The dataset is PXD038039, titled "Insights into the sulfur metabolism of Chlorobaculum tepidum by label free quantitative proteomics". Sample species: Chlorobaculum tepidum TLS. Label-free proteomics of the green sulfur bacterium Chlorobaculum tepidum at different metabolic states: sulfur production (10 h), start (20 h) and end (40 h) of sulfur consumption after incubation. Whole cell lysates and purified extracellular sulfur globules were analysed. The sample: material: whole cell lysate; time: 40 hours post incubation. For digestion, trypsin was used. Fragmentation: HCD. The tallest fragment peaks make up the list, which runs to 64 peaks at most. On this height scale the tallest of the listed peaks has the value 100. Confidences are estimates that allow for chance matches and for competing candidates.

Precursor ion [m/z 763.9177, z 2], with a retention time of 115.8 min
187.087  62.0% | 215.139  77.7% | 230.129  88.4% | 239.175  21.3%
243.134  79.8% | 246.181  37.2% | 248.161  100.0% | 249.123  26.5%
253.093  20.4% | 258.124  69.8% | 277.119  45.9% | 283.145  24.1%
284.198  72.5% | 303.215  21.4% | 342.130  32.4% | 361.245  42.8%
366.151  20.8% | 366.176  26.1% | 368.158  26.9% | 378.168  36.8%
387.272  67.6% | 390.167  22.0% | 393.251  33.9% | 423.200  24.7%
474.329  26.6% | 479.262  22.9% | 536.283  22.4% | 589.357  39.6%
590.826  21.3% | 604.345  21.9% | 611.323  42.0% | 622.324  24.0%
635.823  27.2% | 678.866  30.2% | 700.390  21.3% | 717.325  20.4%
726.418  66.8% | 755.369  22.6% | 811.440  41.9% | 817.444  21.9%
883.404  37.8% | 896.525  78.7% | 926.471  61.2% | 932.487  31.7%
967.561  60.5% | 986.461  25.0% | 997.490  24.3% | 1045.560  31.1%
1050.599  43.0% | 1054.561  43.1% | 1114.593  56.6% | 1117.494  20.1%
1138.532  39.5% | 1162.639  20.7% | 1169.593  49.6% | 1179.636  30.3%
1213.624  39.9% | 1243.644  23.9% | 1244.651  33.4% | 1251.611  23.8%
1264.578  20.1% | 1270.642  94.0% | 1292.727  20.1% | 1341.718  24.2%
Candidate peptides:
  AVLEM[+15.9949]AGIHDILTK | 0.99
Mass error: +2.2 ppm | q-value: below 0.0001 | Protein match: Small ribosomal subunit protein uS5 (rpsE, Q8KAI8) | Taxon: Chlorobaculum tepidum
Fragment ions: 248.161 -> y2+ +TK | 361.245 -> y3+ +L | 474.329 -> y4+ +I | 589.357 -> y5+ +D | 726.418 -> y6+ +H | 896.525 -> y8+ +GI | 967.561 -> y9+ +A | 1114.593 -> y10+ +M[+15.9949] | 1243.644 -> y11+ +E | 622.324 -> y11++ | 678.866 -> y12++ +L | 284.198 -> b3+ +AVL | 1050.599 -> y10-CH4SO+ | 1179.636 -> y11-CH4SO+ | 1292.727 -> y12-CH4SO+ | 366.176 -> int(IHD) | 423.200 -> int(GIHD) | 479.262 -> int(IHDI) | 1244.651 -> y11+ iso1